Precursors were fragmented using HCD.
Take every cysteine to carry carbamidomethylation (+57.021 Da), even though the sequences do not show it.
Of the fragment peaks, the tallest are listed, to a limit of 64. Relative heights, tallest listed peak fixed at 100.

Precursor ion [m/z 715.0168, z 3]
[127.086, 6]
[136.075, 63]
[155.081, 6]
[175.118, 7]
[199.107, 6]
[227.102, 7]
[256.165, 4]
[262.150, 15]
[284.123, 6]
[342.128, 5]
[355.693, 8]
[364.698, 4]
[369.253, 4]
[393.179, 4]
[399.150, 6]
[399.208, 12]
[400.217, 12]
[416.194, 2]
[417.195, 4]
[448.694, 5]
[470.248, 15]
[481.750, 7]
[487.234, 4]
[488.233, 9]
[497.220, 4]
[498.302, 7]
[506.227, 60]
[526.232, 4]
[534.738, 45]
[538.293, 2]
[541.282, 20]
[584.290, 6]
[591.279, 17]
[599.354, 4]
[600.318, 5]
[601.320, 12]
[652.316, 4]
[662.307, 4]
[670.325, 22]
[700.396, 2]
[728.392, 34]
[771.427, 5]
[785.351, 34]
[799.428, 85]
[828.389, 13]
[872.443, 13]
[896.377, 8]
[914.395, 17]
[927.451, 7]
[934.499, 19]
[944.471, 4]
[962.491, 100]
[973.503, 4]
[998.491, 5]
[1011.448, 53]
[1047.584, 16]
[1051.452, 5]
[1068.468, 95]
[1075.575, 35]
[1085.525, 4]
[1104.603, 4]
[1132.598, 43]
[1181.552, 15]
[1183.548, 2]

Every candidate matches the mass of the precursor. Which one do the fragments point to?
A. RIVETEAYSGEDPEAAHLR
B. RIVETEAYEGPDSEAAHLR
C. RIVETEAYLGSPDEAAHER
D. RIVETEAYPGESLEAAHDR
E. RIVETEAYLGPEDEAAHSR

E. b and y ion matches: 11 for A, 11 for B, 18 for C, 12 for D and 26 for E.

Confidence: confident, 99%
Interpreted peaks:
b2-NH3^2 127.09
Y immonium 136.08
int GP 155.08
y1 175.12
int PE-CO 199.11
int PE 227.10
y2 262.15
int GPE 284.12
int PED 342.13
b6-H2O^2 355.69
b6^2 364.70
y7^2 393.18
int GPED 399.15
y3 399.21
b7^2 400.22
y8-H2O^2 448.69
y4 470.25
b8^2 481.75
y9-H2O^2 497.22
b4 498.30
y9^2 506.23
y10^2 534.74
b9^2 538.29
y5 541.28
y11^2 591.28
b5 599.35
y6-H2O 652.32
y6 670.33
a6 700.40
b6 728.39
y7 785.35
b7 799.43
y8-H2O 896.38
y8 914.40
a8 934.50
b8 962.49
y9 1011.45
a9 1047.58
y10 1068.47
b9 1075.58
a10 1104.60
b10 1132.60
y11 1181.55